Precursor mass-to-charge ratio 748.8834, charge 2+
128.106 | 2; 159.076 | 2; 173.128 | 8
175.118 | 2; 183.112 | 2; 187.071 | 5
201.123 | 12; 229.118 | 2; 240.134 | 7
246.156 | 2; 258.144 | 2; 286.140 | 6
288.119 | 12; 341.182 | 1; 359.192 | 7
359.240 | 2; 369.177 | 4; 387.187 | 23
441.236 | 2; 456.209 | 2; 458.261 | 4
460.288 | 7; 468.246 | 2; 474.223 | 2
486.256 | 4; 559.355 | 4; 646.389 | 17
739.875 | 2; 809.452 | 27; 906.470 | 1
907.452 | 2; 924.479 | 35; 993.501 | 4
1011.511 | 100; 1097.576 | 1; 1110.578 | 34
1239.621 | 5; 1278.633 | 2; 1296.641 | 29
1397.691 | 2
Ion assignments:
ion	m/z
y1 +R	175.118
y2 +A	246.156
y3 +L	359.240
y4 +T	460.288
y5 +V	559.355
y6 +S	646.389
y7 +Y	809.452
y8 +N(deam)	924.479
y9 +S	1011.511
y10 +V	1110.578
y11 +E	1239.621
y12 +G	1296.641
y13 +T	1397.691
b2 +VT	201.123
b3 +G	258.144
b4 +E	387.187
b5 +V	486.256
y8-H2O	906.470
y8-NH3	907.452
y9-H2O	993.501
y12-H2O	1278.633
b2-H2O	183.112
b3-H2O	240.134
b4-H2O	369.177
b5-H2O	468.246
a2	173.128
a4	359.192
a5	458.261
precursor-H2O 2+	739.875
int TG	159.076
int GE	187.071
int EV	229.118
int GEV	286.140
int TGE	288.119
Peptide: VTGEVSN(deam)YSVTLAR (0.99)
Mods: deamidation on N7; Cleavages seen: 13 of 13; From protein: Heme-binding protein A (hbpA, A0A0D8FTQ9); Position in protein: 203-216; Neutral mass: 1495.752 Da

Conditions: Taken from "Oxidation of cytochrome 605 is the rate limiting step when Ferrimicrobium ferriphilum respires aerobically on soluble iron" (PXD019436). The origin of the sample is Ferrimicrobium acidiphilum DSM 19497. Sample details: strain: DSM 19497; material: cells. The protein sample was treated with trypsin for digestion. These are HCD spectra acquired on Orbitrap Fusion.